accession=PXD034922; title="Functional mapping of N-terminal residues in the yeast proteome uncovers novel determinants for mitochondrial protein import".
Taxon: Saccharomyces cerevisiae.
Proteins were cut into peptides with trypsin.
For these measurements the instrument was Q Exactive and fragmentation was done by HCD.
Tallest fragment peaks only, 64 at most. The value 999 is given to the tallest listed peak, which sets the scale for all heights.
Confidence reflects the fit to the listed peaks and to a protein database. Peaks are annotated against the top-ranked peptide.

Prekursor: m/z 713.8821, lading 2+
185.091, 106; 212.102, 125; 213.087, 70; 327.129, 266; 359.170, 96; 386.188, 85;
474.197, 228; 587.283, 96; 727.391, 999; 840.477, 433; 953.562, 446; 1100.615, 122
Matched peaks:
m/z 727.39: y6
m/z 840.48: y7 +L
m/z 953.56: y8 +L
m/z 213.09: b2 +DP
m/z 327.13: b3 +N
m/z 474.20: b4 +F
m/z 587.28: b5 +L
m/z 386.19: y3-17
m/z 185.09: a2
m/z 212.10: PN internal
m/z 359.17: PNF internal
Potential peptides:
  DPNFLLPNLPMR | 90%
Modified residues: none; Theoretical neutral mass: 1425.7439 Da; Cleavages seen: 5 of 11; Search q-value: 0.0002; From protein: Phosphatidylinositol 4,5-bisphosphate-binding protein SLM1 (SLM1, P40485); Protein positions: 441-452; Species: Saccharomyces cerevisiae; Residues whose order the peaks leave open: D1-P2, P7-R12